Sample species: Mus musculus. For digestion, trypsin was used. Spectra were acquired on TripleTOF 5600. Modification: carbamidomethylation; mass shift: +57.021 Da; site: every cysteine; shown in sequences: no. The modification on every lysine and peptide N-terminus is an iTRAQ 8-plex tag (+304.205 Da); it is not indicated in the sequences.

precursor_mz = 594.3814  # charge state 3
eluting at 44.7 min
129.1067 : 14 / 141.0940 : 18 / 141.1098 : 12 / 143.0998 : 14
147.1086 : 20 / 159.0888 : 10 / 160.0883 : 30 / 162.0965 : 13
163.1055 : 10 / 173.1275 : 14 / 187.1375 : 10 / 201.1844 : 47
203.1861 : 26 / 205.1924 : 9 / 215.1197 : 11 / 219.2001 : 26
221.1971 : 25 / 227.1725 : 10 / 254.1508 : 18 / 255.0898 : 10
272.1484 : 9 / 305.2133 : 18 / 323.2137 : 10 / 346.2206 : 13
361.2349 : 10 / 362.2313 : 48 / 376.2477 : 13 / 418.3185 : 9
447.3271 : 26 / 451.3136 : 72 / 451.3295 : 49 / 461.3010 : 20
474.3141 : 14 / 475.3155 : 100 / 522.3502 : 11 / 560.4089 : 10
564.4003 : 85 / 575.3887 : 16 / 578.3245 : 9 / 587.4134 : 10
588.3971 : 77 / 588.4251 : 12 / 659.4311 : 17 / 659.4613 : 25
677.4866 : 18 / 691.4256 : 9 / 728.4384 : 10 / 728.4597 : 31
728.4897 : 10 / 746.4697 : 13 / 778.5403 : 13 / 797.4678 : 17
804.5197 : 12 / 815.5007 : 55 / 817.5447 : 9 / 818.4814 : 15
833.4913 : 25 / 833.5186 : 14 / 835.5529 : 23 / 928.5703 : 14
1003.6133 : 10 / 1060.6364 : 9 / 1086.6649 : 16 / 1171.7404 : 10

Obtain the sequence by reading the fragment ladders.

The precursor at m/z 594.3814 with charge 3+ has a neutral mass of 1780.122 Da.

y ions read from the C-terminal end; the starting point is water plus a proton (19.018):
y1 451.3136: +432.2958 = K(+304.21)
y2 564.4003: +113.0867 = L/I
y3 677.4866: +113.0863 = L/I
y4 778.5403: +101.0537 = T
y5 835.5529: +57.0126 = G
From the final y ion to the full peptide (MH+): 945.58 = an unresolved gap

b ions, from the N-terminus, starting at a proton (1.007):
b1 362.2313: +361.2240 = G with the terminal +304.21
b2 475.3155: +113.0842 = L/I
b3 588.3971: +113.0816 = L/I
b4 659.4311: +71.0340 = A
b5 746.4697: +87.0386 = S
b6 833.4913: +87.0216 = S
b8 1003.6133: +170.1220 = possibly A + V, or G + L/I (order not shown)

Given the precursor mass, the b ion at 833.4913 and the y ion at 835.5529 break bonds that are 113.09 apart: L/I

Record: peptide GIIASSIGTILK, matched; mass 1780.128 Da, calculated. Note that the steps do not separate L from I.

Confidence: near certain
Annotated peaks: 227.1725 (int II), 305.2133 (whole tag), 362.2313 (b1), 447.3271 (a2), 451.3136 (y1), 475.3155 (b2), 560.4089 (a3), 564.4003 (y2), 588.3971 (b3), 659.4311 (b4), 677.4866 (y3), 728.4597 (b5-H2O), 746.4697 (b5), 778.5403 (y4), 815.5007 (b6-H2O), 817.5447 (y5-H2O), 833.4913 (b6), 835.5529 (y5), 928.5703 (b7-H2O), 1003.6133 (b8), 1086.6649 (b9-H2O)